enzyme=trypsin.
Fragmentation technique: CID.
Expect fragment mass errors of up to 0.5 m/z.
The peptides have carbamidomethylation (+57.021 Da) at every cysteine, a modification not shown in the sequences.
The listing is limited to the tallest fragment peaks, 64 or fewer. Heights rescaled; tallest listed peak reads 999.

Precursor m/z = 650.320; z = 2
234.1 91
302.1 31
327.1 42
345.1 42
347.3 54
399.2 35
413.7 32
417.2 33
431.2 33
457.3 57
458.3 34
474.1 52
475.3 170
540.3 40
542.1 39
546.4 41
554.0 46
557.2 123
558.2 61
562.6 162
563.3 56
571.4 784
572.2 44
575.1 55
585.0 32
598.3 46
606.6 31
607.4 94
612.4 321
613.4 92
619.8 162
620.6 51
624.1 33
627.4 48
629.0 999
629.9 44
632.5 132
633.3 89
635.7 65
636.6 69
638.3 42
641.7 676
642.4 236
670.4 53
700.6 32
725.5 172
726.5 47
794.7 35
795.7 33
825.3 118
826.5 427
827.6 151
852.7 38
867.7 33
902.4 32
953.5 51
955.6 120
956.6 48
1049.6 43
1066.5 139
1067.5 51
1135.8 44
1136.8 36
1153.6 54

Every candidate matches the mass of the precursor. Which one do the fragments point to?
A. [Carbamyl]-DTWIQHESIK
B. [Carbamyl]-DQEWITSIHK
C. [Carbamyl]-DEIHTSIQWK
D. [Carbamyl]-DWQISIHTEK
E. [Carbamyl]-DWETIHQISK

E fits best. Matching the b and y ions to the spectrum gives 5 for A, 3 for B, 3 for C, 6 for D and 16 for E.

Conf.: 85%
Interpreted peaks: y_2 at 234.1, b_2-H2O at 327.1, b_2 at 345.1, y_3 at 347.3, y_4-H2O at 457.3, b_3 at 474.1, y_4 at 475.3, b_4-H2O at 557.2, b_4-H2O M+1 at 558.2, y_9++ at 571.4, b_4 at 575.1, y_5 at 612.4, y_5 M+1 at 613.4, precursor-H2O++ at 641.7, y_6 at 725.5, y_6 M+1 at 726.5, b_6 at 825.3, y_7 at 826.5, y_7 M+1 at 827.6, b_7 at 953.5, y_8 at 955.6, y_8 M+1 at 956.6, b_8 at 1066.5, b_8 M+1 at 1067.5, b_9 at 1153.6